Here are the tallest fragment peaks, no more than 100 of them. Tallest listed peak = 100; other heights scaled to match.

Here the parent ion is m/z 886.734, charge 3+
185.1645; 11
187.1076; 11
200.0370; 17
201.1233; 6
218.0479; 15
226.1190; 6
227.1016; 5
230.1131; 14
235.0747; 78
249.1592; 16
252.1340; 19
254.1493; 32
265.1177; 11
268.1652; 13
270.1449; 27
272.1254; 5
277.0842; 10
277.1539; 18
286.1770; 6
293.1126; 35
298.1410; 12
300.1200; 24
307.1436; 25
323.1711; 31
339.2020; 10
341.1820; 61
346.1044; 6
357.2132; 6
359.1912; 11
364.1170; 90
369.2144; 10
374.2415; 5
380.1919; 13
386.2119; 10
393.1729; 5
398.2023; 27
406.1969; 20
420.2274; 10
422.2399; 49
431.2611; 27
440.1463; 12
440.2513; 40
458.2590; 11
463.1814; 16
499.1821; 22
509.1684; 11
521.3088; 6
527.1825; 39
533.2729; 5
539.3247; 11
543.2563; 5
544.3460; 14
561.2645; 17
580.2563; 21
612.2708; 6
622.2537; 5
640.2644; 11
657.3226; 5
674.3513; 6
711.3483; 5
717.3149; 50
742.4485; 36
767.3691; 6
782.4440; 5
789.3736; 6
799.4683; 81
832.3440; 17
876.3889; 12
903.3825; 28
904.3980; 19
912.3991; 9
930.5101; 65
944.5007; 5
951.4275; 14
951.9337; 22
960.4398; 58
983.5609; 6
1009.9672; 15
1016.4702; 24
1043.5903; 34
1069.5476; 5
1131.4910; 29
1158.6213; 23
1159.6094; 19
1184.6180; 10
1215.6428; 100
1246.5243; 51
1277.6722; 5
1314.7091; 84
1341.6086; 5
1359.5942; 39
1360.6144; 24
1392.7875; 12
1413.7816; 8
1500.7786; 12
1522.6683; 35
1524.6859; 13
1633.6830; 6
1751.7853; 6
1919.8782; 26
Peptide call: SM(+15.99)EYIVPATQYLDDLADHC(+57.02)LC(+57.02)K
Conf.: 99%
Not ruled out: nothing close
Mods: oxidation on M2, carbamidomethylation on C19 and carbamidomethylation on C21
Calculated mass: 2657.1812 Da
Cleavages seen: 17 of 21
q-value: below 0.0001
Taxon: Dreissena polymorpha
Order taken from the database: S1-M2, P7-A8, T9-Q10, C21-K22
Peak identities: 235.0747 b2, 252.1340 internal-PAT-H2O, 268.1652 internal-VPA, 270.1449 internal-PAT, 300.1200 b3-CH4SO, 307.1436 y2, 346.1044 b3-H2O, 364.1170 b3, 369.2144 internal-VPAT, 398.2023 internal-PATQ, 406.1969 internal-EYI, 420.2274 y3, 440.1463 internal-M(+15.99)EY, 463.1814 b4-CH4SO, 499.1821 a4, 509.1684 b4-H2O, 527.1825 b4, 561.2645 internal-PATQY, 580.2563 y4, 612.2708 a5, 622.2537 b5-H2O, 640.2644 b5, 674.3513 internal-PATQYL, 717.3149 y5, 832.3440 y6, 876.3889 y14 2+, 903.3825 y7, 951.4275 y16-H2O 2+, 951.9337 y16-H2O 2+ isotope, 960.4398 y16 2+, 1009.9672 y17 2+, 1016.4702 y8, 1131.4910 y9, 1246.5243 y10, 1359.5942 y11, 1522.6683 y12, 1633.6830 y13-NH3, 1751.7853 y14, 1919.8782 y16

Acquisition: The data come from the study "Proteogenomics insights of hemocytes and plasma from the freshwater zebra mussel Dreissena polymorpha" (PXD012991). The sample was obtained from Dreissena polymorpha. Digestion was done with trypsin. The instrument was Q Exactive.